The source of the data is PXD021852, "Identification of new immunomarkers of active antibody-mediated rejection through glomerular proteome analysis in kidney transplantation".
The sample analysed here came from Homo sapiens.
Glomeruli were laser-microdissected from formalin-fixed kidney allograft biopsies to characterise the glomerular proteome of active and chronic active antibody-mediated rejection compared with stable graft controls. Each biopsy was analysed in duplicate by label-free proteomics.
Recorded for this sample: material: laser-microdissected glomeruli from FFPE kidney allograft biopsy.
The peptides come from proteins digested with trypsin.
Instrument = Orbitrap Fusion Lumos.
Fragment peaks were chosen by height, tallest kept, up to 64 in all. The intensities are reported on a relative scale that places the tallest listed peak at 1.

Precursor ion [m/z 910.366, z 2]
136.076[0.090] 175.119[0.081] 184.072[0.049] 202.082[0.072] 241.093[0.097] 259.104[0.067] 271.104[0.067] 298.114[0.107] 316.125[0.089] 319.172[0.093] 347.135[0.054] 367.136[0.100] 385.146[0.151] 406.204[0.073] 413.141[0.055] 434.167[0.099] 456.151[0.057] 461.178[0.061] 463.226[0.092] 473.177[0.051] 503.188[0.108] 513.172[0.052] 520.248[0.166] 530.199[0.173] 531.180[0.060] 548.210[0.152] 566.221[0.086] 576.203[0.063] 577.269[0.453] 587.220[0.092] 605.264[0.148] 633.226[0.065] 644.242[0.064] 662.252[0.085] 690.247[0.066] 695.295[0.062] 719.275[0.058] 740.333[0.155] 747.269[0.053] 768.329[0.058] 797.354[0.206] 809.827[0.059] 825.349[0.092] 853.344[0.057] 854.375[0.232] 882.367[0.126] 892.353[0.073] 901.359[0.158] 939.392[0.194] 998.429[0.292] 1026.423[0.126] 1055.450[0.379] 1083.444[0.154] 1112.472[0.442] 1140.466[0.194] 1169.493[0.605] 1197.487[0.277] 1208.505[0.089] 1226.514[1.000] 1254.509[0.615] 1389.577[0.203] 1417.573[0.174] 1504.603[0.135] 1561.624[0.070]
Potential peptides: not identified
Neutral mass: 1818.717 Da